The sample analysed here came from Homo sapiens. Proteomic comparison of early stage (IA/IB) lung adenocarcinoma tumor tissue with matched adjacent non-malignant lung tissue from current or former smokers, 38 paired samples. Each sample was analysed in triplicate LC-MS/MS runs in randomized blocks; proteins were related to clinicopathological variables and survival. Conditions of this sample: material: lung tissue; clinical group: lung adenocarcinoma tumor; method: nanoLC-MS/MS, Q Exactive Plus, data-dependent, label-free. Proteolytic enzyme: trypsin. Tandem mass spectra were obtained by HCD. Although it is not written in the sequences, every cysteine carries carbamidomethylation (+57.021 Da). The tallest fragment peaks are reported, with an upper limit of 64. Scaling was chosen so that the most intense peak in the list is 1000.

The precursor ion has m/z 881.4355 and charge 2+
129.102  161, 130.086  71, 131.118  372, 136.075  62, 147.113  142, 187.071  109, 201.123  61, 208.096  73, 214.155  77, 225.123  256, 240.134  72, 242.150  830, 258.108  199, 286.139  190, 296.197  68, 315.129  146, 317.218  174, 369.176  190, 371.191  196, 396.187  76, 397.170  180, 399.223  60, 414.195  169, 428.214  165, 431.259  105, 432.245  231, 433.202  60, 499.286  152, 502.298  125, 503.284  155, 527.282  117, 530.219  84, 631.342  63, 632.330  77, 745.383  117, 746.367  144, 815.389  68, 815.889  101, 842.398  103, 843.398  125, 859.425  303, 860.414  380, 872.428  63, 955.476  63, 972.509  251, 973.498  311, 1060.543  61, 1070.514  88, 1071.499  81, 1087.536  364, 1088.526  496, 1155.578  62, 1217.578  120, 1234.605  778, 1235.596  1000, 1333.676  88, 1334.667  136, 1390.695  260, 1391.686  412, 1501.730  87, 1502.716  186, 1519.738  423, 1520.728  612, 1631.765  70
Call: IQEGVFDINNEAN[Deamidated]GIK
Chance of being right: 65%
Other candidates: IQEGVFDINN[Deamidated]EANGIK (15%); IQEGVFDINNEANGIK as its M+1 isotope (15%); IQEGVFDIN[Deamidated]NEANGIK (5%)
Source protein: Ras-related protein Rab-2A (RAB2A, P61019)
Protein positions: 171-186
Protein's organism: Homo sapiens
Neutral mass: 1760.856 Da
Peak identities (best match):
129.102  161 [y1-18], 130.086  71 [y1-17], 131.118  372 [?], 136.075  62 [?], 147.113  142 [y1], 187.071  109 [EG internal], 201.123  61 [?], 208.096  73 [?], 214.155  77 [a2], 225.123  256 [b2-17], 240.134  72 [?], 242.150  830 [b2], 258.108  199 [QE internal], 286.139  190 [EGV internal], 296.197  68 [?], 315.129  146 [QEG internal], 317.218  174 [y3], 369.176  190 [?], 371.191  196 [b3], 396.187  76 [?], 397.170  180 [?], 399.223  60 [?], 414.195  169 [?], 428.214  165 [b4], 431.259  105 [?], 432.245  231 [y4], 433.202  60 [?], 499.286  152 [a5], 502.298  125 [?], 503.284  155 [y5], 527.282  117 [b5], 530.219  84 [?], 631.342  63 [?], 632.330  77 [y6], 745.383  117 [?], 746.367  144 [y7], 815.389  68 [?], 815.889  101 [y15-18^2], 842.398  103 [y8-18], 843.398  125 [y8-17], 859.425  303 [?], 860.414  380 [y8], 872.428  63 [parent-18^2], 955.476  63 [y9-18], 972.509  251 [?], 973.498  311 [y9], 1060.543  61 [?], 1070.514  88 [y10-18], 1071.499  81 [y10-17], 1087.536  364 [?], 1088.526  496 [y10], 1155.578  62 [?], 1217.578  120 [y11-18], 1234.605  778 [?], 1235.596  1000 [y11], 1333.676  88 [?], 1334.667  136 [y12], 1390.695  260 [?], 1391.686  412 [y13], 1501.730  87 [?], 1502.716  186 [y14-18], 1519.738  423 [?], 1520.728  612 [y14], 1631.765  70 [y15-17]